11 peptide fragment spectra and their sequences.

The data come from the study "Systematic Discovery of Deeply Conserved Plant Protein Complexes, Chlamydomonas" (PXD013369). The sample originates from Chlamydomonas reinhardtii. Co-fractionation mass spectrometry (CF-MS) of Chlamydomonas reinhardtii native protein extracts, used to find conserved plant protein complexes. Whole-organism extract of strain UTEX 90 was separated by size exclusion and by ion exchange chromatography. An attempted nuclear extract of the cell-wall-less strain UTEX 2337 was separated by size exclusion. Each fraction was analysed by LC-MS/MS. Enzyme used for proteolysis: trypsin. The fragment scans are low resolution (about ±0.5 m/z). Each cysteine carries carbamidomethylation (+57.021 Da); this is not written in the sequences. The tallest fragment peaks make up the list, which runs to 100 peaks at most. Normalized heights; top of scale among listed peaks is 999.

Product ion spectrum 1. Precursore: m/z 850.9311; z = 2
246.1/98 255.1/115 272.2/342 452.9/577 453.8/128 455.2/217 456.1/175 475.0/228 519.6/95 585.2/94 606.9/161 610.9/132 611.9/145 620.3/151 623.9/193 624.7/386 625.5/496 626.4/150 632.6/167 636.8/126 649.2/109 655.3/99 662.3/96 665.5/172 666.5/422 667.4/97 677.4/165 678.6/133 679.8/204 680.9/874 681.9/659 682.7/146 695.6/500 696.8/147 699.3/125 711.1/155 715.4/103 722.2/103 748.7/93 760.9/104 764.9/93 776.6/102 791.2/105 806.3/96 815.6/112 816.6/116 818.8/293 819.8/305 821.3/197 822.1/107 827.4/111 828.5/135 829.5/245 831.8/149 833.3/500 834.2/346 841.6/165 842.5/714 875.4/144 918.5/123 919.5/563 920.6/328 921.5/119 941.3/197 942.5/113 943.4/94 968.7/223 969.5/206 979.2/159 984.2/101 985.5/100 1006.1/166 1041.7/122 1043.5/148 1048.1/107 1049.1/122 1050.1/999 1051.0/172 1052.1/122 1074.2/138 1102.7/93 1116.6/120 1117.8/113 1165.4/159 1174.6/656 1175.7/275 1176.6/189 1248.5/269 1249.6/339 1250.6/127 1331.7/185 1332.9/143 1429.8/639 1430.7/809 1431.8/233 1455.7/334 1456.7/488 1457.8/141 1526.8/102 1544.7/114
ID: RDPSELQAAATSVEAR
Chance of being right: 0.99
Modifications: none; Molecular formula: C69H117N23O27; Calculated mass: 1699.8489 Da; Explained intensity: 11%; Residues the ladder does not order: P3-E5, L6-Q7, T11-E14
Fragment annotation:
246.1 → y2
255.1 → b2-NH3
272.2 → b2
585.2 → b5
662.3 → y6
715.4 → y7-H2O or y14(2+)
875.4 → y9
968.7 → b9
1116.6 → y11
1429.8 → y14
1455.7 → b14
1526.8 → b15
1544.7 → y15

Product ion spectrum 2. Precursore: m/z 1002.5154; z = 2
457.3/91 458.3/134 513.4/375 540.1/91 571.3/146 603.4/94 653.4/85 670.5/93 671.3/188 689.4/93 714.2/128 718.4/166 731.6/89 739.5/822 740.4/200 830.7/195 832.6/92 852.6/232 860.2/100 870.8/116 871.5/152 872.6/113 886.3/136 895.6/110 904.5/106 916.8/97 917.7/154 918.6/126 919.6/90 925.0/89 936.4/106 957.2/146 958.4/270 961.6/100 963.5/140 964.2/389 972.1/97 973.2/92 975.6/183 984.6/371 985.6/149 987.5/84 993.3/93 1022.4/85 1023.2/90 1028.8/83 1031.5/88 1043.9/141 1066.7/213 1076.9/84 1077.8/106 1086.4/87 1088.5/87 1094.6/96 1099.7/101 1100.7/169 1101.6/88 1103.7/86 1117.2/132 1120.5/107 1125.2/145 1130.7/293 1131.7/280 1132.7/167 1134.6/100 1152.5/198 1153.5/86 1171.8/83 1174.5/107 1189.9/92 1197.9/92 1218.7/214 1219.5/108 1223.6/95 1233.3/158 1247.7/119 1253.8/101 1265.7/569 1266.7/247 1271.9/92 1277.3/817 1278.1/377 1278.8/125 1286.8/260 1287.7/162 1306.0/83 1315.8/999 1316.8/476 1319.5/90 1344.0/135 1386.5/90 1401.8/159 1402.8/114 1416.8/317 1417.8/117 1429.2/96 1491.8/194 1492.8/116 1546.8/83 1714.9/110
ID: ITACAATPDQSAFVLSVPR
Chance of being right: 0.98
Modifications: only the fixed ones; Molecular formula: C87H142N24O28S; Calculated mass: 2003.0146 Da; Explained intensity: 20%; Residues the ladder does not order: I1-T2, A3-A6, S11-F13, S16-R19
Fragment annotation:
458.3 → y4
571.3 → y5
670.5 → y6
671.3 → b7-H2O
689.4 → b7
895.6 → y17(2+)
975.6 → y9
1103.7 → y10
1218.7 → y11
1219.5 → y11+i
1315.8 → y12
1316.8 → y12+i
1416.8 → y13
1417.8 → y13+i
1546.8 → b15
1714.9 → b17-H2O

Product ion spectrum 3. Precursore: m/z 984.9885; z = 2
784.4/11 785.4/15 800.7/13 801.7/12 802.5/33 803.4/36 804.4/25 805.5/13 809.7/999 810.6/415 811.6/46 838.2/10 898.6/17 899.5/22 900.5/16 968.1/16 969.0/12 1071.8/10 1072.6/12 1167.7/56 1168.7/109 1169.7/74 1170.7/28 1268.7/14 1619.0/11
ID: ASGMQVEVPTAPTPAAADGAK
Chance of being right: 0.90
Modifications: none; Molecular formula: C83H137N23O30S; Calculated mass: 1967.9622 Da; Explained intensity: 15%; Residues the ladder does not order: A1-V8, T10-P12, T13-K21
Fragment annotation:
802.5 → b8
899.5 → b9
900.5 → b9+i
1167.7 → y13
1168.7 → b12
1169.7 → b12+i

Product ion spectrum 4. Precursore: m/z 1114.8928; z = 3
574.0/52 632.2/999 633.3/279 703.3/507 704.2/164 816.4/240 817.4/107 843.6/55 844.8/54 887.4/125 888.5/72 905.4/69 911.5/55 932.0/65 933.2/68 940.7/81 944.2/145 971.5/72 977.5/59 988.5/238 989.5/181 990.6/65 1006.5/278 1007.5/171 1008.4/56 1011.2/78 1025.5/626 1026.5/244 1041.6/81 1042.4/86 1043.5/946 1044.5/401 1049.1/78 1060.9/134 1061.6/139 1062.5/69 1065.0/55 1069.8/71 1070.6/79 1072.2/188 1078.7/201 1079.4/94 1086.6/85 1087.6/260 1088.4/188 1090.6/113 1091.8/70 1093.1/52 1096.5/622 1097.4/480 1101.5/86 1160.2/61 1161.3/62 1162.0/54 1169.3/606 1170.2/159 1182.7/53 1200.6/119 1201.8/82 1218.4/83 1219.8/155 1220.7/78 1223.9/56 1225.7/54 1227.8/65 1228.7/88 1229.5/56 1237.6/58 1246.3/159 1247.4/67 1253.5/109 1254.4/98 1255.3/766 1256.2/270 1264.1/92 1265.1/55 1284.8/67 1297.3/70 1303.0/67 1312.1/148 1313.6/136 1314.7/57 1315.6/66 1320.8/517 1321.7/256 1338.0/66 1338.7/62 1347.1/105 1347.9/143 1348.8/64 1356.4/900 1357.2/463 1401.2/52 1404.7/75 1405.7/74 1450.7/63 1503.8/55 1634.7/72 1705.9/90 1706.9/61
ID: AYINNLDTTPGTGPDGLAGTNVVLTALAPECAR
Chance of being right: 0.90
Modifications: only the fixed ones; Molecular formula: C143H232N40O50S; Calculated mass: 3341.6562 Da; Explained intensity: 43%; Residues the ladder does not order: A1-T8, P10-T12, G13-V22, E30-R33
Fragment annotation:
632.2 → y5
633.3 → y5+i
703.3 → y6
704.2 → y6+i
816.4 → y7
817.4 → y7+i
887.4 → y8
888.5 → y8+i
905.4 → b8
971.5 → y9-NH3
988.5 → y9
989.5 → y9+i
1006.5 → b9
1007.5 → b9+i
1041.6 → y21(2+)
1072.2 → b22(2+)
1086.6 → b10-NH3
1101.5 → y10
1169.3 → y24(2+)
1182.7 → y11-H2O
1200.6 → y11
1219.8 → y25(2+) or b25-H2O(2+)
1228.7 → b25(2+)
1255.3 → b26-H2O(2+)
1264.1 → b26(2+)
1320.8 → b27(2+)
1356.4 → b28(2+)
1404.7 → b29(2+)

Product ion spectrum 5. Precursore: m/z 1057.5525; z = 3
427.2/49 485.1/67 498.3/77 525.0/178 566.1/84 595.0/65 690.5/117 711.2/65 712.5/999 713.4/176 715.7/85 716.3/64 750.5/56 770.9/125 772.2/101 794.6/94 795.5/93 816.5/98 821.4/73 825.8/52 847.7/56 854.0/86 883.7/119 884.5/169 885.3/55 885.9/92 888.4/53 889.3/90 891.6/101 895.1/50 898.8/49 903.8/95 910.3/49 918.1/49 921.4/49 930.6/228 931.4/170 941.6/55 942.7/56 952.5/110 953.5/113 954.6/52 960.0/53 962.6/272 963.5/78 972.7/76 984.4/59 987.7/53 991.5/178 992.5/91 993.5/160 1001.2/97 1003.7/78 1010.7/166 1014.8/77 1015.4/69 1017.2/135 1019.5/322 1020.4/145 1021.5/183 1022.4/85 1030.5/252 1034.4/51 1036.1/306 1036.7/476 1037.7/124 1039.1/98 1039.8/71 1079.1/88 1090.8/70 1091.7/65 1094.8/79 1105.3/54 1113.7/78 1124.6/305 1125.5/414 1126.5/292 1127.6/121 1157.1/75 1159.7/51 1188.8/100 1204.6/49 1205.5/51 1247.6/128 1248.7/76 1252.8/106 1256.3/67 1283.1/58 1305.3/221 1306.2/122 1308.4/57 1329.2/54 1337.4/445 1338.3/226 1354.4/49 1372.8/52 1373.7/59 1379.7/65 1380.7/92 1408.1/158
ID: AAAAAAAPAKPAATLPPHQVLNM[+15.9949]PSLSPTM[+15.9949]SR
Chance of being right: 0.90
Modifications: oxidation on M23 and oxidation on M30; Molecular formula: C137H228N40O42S2; Calculated mass: 3169.6376 Da; Explained intensity: 27%; Residues the ladder does not order: P8-K10, A13-T14, P16-Q19, P24-R32
Fragment annotation:
427.2 → b6
498.3 → b7
712.5 → b17-H2O(2+)
794.6 → b10
854.0 → b19(2+)
891.6 → b11
903.8 → b20(2+)
962.6 → b12 or y17(2+)
991.5 → y9
992.5 → y9+i
1017.2 → b22(2+)
1019.5 → y18(2+)
1090.8 → b23(2+)
1105.3 → y20(2+)
1247.6 → b15
1248.7 → b15+i
1252.8 → y11
1337.4 → y25(2+)

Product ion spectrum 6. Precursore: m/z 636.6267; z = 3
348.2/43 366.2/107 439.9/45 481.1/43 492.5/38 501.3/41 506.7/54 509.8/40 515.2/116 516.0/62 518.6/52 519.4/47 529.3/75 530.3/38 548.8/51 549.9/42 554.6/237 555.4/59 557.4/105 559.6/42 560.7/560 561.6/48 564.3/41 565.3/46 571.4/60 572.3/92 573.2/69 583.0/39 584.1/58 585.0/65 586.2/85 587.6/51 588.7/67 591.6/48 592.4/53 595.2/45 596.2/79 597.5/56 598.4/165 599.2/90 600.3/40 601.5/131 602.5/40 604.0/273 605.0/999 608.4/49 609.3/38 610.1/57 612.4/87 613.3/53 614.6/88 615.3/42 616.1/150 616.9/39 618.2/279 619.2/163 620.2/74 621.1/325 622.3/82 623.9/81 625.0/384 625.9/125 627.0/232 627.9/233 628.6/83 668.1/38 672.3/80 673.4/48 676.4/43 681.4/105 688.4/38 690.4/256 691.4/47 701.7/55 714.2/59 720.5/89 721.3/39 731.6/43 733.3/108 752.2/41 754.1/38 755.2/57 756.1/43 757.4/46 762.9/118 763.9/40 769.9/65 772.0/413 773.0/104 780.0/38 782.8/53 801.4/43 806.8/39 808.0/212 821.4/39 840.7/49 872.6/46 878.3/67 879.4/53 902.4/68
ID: DLHYGSGAAGTGTYSHTGR
Chance of being right: 0.99
Modifications: none; Molecular formula: C80H118N26O29; Calculated mass: 1906.8558 Da; Explained intensity: 21%; Residues the ladder does not order: D1-L2, G7-A8, A9-G12, S15-R19
Fragment annotation:
366.2 → b3
529.3 → b4
557.4 → y5
560.7 → y17(3+)
586.2 → b5
618.2 → y13(2+)
690.4 → y15(2+)
720.5 → y6
721.3 → y6+i
772.0 → y16(2+)
801.4 → b8
821.4 → y7

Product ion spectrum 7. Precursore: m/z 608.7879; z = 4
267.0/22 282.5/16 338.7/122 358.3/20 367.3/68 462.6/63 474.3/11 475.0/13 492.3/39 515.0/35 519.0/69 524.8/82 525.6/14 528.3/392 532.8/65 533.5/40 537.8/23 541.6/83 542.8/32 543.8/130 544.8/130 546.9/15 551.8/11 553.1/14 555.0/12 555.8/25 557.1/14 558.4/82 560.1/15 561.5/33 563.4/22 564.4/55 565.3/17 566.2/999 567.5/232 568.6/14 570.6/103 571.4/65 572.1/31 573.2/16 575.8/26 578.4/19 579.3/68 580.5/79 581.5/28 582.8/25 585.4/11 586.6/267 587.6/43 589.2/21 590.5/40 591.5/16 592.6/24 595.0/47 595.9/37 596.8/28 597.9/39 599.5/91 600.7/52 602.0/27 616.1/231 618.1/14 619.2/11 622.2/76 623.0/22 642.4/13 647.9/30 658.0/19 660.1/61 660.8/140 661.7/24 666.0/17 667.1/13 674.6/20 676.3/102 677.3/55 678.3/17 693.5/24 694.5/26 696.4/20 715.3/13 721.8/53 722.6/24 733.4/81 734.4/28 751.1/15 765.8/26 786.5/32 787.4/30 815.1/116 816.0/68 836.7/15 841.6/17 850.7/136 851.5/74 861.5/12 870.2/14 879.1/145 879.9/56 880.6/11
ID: HGRPDQTRPQPDGEGAGPSGSGSGK
Chance of being right: 0.99
Modifications: none; Molecular formula: C97H154N36O38; Calculated mass: 2431.1225 Da; Explained intensity: 25%; Residues the ladder does not order: H1-D5, Q6-G15, G20-K25
Fragment annotation:
338.7 → y8(2+)
492.3 → y6
543.8 → b15(3+)
563.4 → b5
567.5 → b16(3+)
579.3 → y7
586.6 → b17(3+)
676.3 → y8
677.3 → y8+i
733.4 → y9
734.4 → y9+i
815.1 → b15(2+)
850.7 → b16(2+)
879.1 → b17(2+)

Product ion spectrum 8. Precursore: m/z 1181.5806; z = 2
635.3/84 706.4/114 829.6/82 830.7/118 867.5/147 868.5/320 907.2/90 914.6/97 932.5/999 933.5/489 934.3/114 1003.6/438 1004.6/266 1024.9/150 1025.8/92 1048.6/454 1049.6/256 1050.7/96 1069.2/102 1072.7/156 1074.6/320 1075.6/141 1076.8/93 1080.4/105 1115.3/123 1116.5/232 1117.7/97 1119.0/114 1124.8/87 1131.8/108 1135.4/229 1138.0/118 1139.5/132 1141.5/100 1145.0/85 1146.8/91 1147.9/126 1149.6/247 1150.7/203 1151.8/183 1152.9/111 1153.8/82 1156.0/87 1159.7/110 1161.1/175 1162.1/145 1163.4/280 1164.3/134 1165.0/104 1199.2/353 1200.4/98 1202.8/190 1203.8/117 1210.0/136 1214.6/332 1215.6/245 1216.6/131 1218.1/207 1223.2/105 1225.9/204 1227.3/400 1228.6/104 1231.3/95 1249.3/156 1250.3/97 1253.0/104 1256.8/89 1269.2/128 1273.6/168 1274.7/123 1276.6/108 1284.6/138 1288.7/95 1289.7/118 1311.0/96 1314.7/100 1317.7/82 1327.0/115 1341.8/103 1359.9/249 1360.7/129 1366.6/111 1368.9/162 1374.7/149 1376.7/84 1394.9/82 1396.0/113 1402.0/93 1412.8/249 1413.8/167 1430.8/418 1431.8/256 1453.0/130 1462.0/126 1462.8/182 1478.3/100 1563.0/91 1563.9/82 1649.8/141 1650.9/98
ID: ALEVGAATSTSTAQAAPEASGATGSR
Chance of being right: 0.90
Modifications: none; Molecular formula: C95H160N30O40; Calculated mass: 2361.1408 Da; Explained intensity: 33%; Residues the ladder does not order: A1-T8, T10-S11, P17-E18, S20-R26
Fragment annotation:
635.3 → y7
706.4 → y8
932.5 → y10
933.5 → y10+i
1003.6 → y11
1004.6 → y11+i
1074.6 → y12
1075.6 → y12+i
1202.8 → y13
1203.8 → y13+i
1273.6 → y14
1274.7 → y14+i
1288.7 → b14
1359.9 → b15
1360.7 → b15+i
1374.7 → y15
1412.8 → b16-H2O
1430.8 → b16
1431.8 → b16+i
1563.0 → y17
1563.9 → y17+i
1649.8 → y18
1650.9 → y18+i

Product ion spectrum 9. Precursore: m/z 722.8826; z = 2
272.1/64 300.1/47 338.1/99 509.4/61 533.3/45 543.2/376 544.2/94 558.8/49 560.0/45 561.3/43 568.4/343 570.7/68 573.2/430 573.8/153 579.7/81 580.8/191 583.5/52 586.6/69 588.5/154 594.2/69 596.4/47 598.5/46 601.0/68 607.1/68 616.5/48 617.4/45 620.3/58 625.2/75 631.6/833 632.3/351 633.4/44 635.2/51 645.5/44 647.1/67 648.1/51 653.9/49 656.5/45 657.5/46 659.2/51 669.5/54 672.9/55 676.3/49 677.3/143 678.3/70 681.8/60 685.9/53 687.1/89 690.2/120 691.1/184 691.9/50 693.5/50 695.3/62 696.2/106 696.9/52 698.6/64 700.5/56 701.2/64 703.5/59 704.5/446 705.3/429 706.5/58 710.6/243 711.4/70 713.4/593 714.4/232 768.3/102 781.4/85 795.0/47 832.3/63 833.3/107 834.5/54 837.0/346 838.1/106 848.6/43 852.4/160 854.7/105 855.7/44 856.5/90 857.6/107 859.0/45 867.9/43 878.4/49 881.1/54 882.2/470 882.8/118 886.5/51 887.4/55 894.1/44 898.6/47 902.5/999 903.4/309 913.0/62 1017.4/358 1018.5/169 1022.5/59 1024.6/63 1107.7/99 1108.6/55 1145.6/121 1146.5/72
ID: WLKDPQPLEYR
Chance of being right: 0.99
Modifications: none; Molecular formula: C68H101N17O18; Calculated mass: 1443.7510 Da; Explained intensity: 28%; Residues the ladder does not order: W1-L2, P5-Q6, P7-E9, Y10-R11
Fragment annotation:
272.1 → a2
300.1 → b2
338.1 → y2
543.2 → b4
544.2 → b4+i
573.2 → y9(2+)
677.3 → y5
678.3 → y5+i
768.3 → b6
902.5 → y7
903.4 → y7+i
1017.4 → y8
1018.5 → y8+i
1107.7 → b9
1108.6 → b9+i
1145.6 → y9
1146.5 → y9+i

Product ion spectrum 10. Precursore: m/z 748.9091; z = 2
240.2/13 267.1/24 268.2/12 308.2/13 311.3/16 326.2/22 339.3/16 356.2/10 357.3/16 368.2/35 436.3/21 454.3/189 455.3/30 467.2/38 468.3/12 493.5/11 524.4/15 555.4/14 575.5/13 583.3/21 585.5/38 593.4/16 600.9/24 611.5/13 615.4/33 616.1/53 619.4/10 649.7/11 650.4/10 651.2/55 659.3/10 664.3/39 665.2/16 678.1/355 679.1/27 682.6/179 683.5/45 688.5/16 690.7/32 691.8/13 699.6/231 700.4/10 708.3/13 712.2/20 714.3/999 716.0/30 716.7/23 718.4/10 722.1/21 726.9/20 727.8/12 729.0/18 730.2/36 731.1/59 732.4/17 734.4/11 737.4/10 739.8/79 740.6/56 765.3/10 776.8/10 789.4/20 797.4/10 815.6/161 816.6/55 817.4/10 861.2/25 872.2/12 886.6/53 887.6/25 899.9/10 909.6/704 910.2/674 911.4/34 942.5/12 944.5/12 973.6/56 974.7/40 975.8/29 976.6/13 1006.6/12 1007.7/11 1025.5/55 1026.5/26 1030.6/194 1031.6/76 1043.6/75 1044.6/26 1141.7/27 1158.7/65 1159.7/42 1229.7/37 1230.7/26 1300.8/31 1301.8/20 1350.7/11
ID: VPAAQGSAPYTPPIK
Chance of being right: 0.99
Modifications: none; Molecular formula: C69H109N17O20; Calculated mass: 1495.8035 Da; Explained intensity: 31%; Residues the ladder does not order: P9-T11, P12-K15
Fragment annotation:
436.3 → y4-H2O
454.3 → y4
455.3 → y4+i
467.2 → b5
468.3 → b5+i
615.4 → y12(2+)
682.6 → b8
683.5 → b8+i
699.6 → y14(2+)
815.6 → y7
816.6 → y7+i
886.6 → y8
887.6 → y8+i
973.6 → y9
974.7 → y9+i
1025.5 → b11-H2O
1030.6 → y10
1031.6 → y10+i
1043.6 → b11
1044.6 → b11+i
1141.7 → y11-NH3
1158.7 → y11
1159.7 → y11+i
1229.7 → y12
1230.7 → y12+i
1300.8 → y13
1301.8 → y13+i

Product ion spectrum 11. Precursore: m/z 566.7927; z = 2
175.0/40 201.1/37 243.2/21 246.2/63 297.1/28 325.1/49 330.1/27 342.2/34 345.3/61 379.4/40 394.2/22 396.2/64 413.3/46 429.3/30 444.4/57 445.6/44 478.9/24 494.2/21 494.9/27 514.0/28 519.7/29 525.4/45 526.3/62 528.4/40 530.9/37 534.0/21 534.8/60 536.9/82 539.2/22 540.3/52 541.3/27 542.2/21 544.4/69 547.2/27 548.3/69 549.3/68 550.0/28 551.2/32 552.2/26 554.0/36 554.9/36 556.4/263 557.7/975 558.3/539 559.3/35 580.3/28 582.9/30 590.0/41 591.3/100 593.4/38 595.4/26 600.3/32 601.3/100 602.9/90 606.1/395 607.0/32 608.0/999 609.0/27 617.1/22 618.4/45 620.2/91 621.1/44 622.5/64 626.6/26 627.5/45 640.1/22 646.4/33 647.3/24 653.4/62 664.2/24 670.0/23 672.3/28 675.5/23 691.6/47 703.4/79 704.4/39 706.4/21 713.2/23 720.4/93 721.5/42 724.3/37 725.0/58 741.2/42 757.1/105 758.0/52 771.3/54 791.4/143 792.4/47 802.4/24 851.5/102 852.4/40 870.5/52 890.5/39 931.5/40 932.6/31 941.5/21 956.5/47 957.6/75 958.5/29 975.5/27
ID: QNVAEM[+15.9949]VVAR
Chance of being right: 0.99
Modifications: oxidation on M6; Molecular formula: C46H81N15O16S; Calculated mass: 1131.5706 Da; Explained intensity: 25%; Residues the ladder does not order: Q1-N2
Fragment annotation:
175.0 → y1
243.2 → b2
246.2 → y2
325.1 → b3-NH3
342.2 → b3
345.3 → y3
444.4 → y4
557.7 → precursor-H2O(2+)
591.3 → y5
672.3 → b6-NH3
720.4 → y6
721.5 → y6+i
791.4 → y7
792.4 → y7+i
870.5 → b8-NH3
890.5 → y8
941.5 → b9-NH3